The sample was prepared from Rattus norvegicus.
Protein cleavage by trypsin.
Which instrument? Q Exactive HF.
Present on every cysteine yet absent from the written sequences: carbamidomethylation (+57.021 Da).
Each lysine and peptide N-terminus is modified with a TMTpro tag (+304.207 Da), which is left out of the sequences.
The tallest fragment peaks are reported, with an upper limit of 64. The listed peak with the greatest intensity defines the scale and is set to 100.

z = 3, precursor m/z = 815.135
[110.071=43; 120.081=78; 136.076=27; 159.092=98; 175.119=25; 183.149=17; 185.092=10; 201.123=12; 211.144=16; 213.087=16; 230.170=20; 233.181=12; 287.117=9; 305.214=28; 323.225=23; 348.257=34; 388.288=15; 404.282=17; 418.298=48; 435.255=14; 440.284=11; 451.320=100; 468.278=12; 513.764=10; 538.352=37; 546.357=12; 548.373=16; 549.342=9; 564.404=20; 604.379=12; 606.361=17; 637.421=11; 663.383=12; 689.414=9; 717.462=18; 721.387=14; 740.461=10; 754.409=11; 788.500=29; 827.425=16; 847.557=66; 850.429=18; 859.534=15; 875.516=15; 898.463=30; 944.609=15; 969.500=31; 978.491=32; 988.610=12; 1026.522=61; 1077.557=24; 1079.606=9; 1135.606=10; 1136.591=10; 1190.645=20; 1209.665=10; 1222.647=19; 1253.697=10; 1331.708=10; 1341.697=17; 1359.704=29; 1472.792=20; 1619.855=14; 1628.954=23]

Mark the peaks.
[(451.32, "y1"), (538.35, "y2"), (637.42, "y3"), (847.56, "y5"), (468.28, "b1"), (827.43, "b4"), (898.46, "b5"), (969.50, "b6"), (1026.52, "b7"), (440.28, "a1"), (120.08, "imm(F)"), (136.08, "imm(Y)"), (159.09, "imm(W)"), (305.21, "intact tag")]

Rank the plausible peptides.
YPDFAAGWALSIPLVSK - confident

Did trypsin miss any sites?
No missed sites.